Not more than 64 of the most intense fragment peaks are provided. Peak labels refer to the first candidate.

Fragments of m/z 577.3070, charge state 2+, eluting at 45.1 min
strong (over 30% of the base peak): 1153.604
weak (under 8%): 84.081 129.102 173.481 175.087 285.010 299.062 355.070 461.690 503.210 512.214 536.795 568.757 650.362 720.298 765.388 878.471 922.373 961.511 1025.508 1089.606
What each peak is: 650.362 y_6, 765.388 y_7, 878.471 y_8, 1025.508 y_9, 961.511 y_9-CH4SO, 1153.604 precursor, 84.081 immonium K-NH3
ID: KM(+15.99)IDRIFSGA
Reliability: 90%
Calculated monoisotopic mass: 1152.5961 Da
Precursor error: +2.9 ppm
Explained intensity: 77%
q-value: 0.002
Source protein: Serine/threonine-protein phosphatase 2A regulatory subunit B'' subunit beta (PPP2R3B, Q9Y5P8)
Residues: 350-359
Observed mass: 1152.599 Da
Residues whose order the peaks leave open: R5-A10

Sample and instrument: Sample: Homo sapiens. Conditions of this sample: run type: fraction series; strain: SK-N-MC expressing HLA-A*02:01; material: cells; health: Ewing sarcoma; treatment: untreated; extract: HLA class I peptides (bb7.2 immunoprecipitation); fraction: 1. Protease treatment was omitted before the peptides were measured. Spectra from Orbitrap Fusion.